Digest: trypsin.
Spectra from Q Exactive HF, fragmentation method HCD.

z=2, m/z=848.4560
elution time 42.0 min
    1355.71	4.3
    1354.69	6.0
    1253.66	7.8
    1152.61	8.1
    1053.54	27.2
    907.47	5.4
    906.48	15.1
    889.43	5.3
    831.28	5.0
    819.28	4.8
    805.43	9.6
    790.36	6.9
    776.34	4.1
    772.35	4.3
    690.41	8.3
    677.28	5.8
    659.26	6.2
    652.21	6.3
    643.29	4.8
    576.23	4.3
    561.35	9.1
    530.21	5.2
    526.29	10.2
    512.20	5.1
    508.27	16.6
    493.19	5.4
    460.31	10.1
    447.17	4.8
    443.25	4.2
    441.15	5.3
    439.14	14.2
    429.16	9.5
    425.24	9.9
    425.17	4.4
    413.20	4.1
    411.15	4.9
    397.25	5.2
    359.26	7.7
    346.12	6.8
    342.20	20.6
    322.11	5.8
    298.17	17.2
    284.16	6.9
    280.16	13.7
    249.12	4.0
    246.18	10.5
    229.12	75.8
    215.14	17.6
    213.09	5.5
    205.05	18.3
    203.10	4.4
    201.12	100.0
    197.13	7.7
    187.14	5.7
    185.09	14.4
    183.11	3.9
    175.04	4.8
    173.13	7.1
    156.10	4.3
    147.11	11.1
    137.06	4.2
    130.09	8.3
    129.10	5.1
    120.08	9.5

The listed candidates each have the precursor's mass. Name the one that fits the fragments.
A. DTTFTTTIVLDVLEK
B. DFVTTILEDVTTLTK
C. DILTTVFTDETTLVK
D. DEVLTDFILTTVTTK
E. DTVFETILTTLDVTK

C
The b and y ion matches total 1 for A, 2 for B, 15 for C, 1 for D and 1 for E.

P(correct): 99%
Fragment matches: 120.08 = F immonium, 129.10 = y1-H2O, 130.09 = y1-NH3, 147.11 = y1, 185.09 = internal TT-H2O, 187.14 = internal LT-CO, 197.13 = internal LT-H2O, 201.12 = a2, 203.10 = internal TT, 215.14 = internal LT, 229.12 = b2, 246.18 = y2, 249.12 = internal FT, 342.20 = b3, 346.12 = internal TDE, 359.26 = y3, 425.24 = b4-H2O, 443.25 = b4, 447.17 = internal TDET, 460.31 = y4, 493.19 = internal FTDE, 526.29 = b5-H2O, 561.35 = y5, 690.41 = y6, 805.43 = y7, 906.48 = y8, 1053.54 = y9, 1152.61 = y10, 1253.66 = y11, 1354.69 = y12